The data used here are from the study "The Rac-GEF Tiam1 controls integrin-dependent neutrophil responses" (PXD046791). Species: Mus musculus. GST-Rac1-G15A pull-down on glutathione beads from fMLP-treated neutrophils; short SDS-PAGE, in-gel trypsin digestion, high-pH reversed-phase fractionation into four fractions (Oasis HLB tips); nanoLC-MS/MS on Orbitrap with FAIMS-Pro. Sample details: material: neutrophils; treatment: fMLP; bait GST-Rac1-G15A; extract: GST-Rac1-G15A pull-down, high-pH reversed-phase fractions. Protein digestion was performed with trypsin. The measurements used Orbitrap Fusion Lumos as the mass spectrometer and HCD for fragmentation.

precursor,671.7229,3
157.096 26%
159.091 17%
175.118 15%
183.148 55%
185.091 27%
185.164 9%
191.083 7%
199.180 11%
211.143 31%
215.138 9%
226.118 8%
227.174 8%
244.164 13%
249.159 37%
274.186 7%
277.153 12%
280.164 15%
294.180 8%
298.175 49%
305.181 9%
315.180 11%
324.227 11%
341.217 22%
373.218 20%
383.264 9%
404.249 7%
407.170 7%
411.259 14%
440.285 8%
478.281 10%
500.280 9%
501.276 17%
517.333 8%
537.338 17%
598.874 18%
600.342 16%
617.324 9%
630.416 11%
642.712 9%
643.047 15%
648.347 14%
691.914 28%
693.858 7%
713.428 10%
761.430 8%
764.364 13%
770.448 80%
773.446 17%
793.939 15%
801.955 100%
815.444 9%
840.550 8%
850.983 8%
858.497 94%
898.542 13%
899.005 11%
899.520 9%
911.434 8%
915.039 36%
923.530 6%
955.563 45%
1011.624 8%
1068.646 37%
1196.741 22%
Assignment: SPILGYWKIK(+57.02)GLVQPTR
How sure: likely, 80%
Alternatives: SPILGYWK(+57.02)IKGLVQPTR, unlikely, 10%
The fragments leave the site open.
Protein match: Glutathione S-transferase class-mu 26 kDa isozyme (P08515); Location: 2-18; Precursor neutral mass: 2012.147 Da
Peak labels (first sequence):
157.096  a2
159.091  Imm-W
175.118  y1
183.148  internal-PI-CO
185.091  b2
199.180  internal-IL-CO
211.143  internal-PI
226.118  internal-QP
227.174  internal-IL
280.164  b3-H2O
298.175  b3
315.180  internal-WK
324.227  internal-PIL
341.217  internal-LVQ
373.218  y3
383.264  a4
407.170  internal-GYW
411.259  b4
478.281  y8(2+)
501.276  y4
598.874  y10(2+)
600.342  y5
642.712  y16(3+)
643.047  y16(3+)+i
691.914  y11(2+)
713.428  y6
770.448  y7
773.446  y12(2+)
801.955  y13(2+)
858.497  y14(2+)
915.039  y15(2+)
955.563  y8
1068.646  y9
1196.741  y10